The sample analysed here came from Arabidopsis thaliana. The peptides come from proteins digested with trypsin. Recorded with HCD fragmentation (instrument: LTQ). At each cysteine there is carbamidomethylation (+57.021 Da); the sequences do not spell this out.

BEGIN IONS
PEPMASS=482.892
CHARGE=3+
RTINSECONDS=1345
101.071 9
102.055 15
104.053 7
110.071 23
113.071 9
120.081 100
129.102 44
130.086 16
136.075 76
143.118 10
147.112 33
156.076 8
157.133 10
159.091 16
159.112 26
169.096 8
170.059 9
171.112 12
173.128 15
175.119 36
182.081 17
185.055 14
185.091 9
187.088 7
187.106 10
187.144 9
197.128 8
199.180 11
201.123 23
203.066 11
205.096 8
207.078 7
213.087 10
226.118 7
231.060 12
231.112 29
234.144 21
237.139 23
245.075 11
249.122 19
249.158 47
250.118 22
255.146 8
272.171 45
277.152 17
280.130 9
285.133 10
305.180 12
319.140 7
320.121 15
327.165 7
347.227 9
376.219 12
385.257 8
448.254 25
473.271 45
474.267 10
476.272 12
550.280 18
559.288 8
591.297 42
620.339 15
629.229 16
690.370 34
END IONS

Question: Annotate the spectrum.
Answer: y1 +K 147.112; y3 +GT 305.180; y4 +A 376.219; y5 +P 473.271; y5^2 237.139; y6 +F 620.339; b2 +DD 231.060; b5 +FHN 629.229; y1-H2O 129.102; y1-NH3 130.086; a2 203.066; PAG internal 226.118; PAGT internal 327.165; H immonium 110.071; F immonium 120.081

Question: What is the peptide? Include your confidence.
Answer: DDFHNPTFPAGTK, secure

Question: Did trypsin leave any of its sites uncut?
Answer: Count: 0.